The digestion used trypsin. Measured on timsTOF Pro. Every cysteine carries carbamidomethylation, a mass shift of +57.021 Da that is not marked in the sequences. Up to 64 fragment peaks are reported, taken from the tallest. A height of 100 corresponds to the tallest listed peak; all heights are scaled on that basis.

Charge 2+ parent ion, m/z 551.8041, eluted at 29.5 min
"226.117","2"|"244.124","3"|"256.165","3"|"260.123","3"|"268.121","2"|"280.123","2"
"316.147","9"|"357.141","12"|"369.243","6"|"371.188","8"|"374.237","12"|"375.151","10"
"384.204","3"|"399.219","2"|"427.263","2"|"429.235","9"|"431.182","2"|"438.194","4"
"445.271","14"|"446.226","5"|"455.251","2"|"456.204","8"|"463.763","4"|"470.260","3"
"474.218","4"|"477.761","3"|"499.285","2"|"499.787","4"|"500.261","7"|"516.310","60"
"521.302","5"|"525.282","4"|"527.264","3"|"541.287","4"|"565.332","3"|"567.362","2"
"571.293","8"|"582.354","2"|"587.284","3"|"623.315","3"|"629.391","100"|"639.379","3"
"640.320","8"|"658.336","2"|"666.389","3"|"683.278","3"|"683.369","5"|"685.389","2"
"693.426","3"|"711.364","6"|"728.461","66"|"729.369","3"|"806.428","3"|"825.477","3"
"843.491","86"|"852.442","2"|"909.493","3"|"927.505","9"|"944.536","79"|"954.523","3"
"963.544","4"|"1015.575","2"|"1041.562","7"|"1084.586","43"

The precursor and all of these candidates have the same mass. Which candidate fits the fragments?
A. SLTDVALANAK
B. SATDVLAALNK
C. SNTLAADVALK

B, that is, SATDVLAALNK.

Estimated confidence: 99%
Marked peaks: 374.237 is y3 | 445.271 is y4 | 516.310 is y5 | 629.391 is y6 | 728.461 is y7 | 843.491 is y8 | 944.536 is y9 | 1015.575 is y10 | 260.123 is b3 | 375.151 is b4 | 474.218 is b5 | 658.336 is b7 | 729.369 is b8 | 244.124 is y2-NH3 | 427.263 is y4-H2O | 499.285 is y5-NH3 | 825.477 is y8-H2O | 927.505 is y9-NH3 | 463.763 is y9-H2O^2 | 499.787 is y10-NH3^2 | 357.141 is b4-H2O | 456.204 is b5-H2O | 640.320 is b7-H2O | 711.364 is b8-H2O | 256.165 is int. LAA | 316.147 is int. TDV | 399.219 is int. DVLA